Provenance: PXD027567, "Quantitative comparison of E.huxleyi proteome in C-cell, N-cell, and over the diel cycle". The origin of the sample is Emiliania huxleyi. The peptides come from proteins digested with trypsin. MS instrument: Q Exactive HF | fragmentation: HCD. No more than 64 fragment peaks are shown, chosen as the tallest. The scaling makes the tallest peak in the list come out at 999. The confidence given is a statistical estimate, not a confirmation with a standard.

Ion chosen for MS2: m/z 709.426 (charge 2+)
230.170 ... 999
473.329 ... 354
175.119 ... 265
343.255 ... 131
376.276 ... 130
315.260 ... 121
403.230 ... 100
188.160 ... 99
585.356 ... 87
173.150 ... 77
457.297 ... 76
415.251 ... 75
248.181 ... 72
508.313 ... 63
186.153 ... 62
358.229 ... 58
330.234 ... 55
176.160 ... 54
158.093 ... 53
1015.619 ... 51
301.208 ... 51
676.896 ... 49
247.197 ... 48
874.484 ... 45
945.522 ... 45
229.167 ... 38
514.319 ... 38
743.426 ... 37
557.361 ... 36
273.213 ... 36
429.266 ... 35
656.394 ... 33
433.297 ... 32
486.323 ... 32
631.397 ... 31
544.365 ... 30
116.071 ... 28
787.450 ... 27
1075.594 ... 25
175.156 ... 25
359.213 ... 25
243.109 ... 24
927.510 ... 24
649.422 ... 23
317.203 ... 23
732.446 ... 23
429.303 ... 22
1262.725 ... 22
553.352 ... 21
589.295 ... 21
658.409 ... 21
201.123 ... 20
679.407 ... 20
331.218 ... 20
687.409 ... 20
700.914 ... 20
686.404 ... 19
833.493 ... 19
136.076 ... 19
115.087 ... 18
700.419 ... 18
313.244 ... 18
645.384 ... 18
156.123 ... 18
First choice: [TMT6plex]-INQTTSAPK[TMT6plex] (confidence 99%)
Elemental formula: C56[13C]8H110N14[15N]2O19 | Bond coverage: 8 of 8 | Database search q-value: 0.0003 | Observed mass: 1416.837 Da | Order not shown by the fragments: none
Assigned peaks: 230.170 is intact tag; 315.260 is a1; 343.255 is b1; 376.276 is y1; 429.303 is a2; 457.297 is b2; 473.329 is y2; 544.365 is y3; 557.361 is a3; 585.356 is b3; 631.397 is y4; 658.409 is a4; 686.404 is b4; 700.419 is prec-H2O++; 700.914 is prec-NH3++; 732.446 is y5; 787.450 is b5; 833.493 is y6; 874.484 is b6; 927.510 is b7-H2O; 945.522 is b7; 1075.594 is y8